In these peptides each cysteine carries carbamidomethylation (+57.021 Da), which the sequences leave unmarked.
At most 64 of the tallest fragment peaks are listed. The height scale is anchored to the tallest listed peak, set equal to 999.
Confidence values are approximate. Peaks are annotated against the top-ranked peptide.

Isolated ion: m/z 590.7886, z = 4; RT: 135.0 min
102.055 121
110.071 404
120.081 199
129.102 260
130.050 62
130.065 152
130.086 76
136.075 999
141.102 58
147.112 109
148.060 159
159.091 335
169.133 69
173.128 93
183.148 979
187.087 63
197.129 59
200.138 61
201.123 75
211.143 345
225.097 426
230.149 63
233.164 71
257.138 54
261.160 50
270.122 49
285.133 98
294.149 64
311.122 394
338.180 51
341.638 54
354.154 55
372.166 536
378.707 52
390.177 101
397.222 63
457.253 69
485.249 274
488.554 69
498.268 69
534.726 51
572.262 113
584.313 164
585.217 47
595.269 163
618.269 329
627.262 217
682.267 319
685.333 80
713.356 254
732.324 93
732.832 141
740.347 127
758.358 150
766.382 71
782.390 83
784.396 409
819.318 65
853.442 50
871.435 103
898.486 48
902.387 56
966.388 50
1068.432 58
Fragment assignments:
ion	m/z
immonium E	102.055
immonium H	110.071
immonium F	120.081
y1-H2O+	129.102
y1-NH3+	130.086
y1+	147.112
immonium W	159.091
internal LP-CO	183.148
internal LP	211.143
b2+	225.097
y2-CH4SO+	230.149
internal FI-CO	233.164
internal HF-CO	257.138
internal FI	261.160
internal HF	285.133
y2+	294.149
y5++	341.638
b3-H2O+	354.154
b3+	372.166
y3-CH4SO+	390.177
internal PIW	397.222
a4+	457.253
b4+	485.249
y11+++	488.554
internal PIWT	498.268
internal WTFH	572.262
b5+	584.313
y4+	585.217
y9-H2O++	618.269
y9++	627.262
y5+	682.267
b6+	713.356
y11++	732.324
y11++ isotope	732.832
y18+++	758.358
b7-H2O+	766.382
internal PIWTFH	782.390
b7+	784.396
y6+	819.318
y7+	966.388
Candidate: SHFIVEALPIWTFHPMCM[+15.9949]K (probable); else SHFIVEALPIWTFHPM[+15.9949]CMK (outside chance)
Formula: C110H162N26O26S3; Protein: Methylsterol monooxygenase (DASC09_033290, A0AAV5QMX2); Protein positions: 122-140

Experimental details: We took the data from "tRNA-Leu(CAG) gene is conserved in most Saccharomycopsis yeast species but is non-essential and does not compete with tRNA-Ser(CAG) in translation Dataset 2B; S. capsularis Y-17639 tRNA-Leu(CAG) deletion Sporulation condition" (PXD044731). The sample was prepared from Saccharomycopsis capsularis. Experimental condition: strain: NRRL Y-17639; genotype: tRNA-Leu(CAG) deletion; material: cells; treatment: sporulation condition; medium: YM agar; time: 24 days at 25 °C. Proteins were subjected to digestion with trypsin. Run on Q Exactive, fragmented with HCD.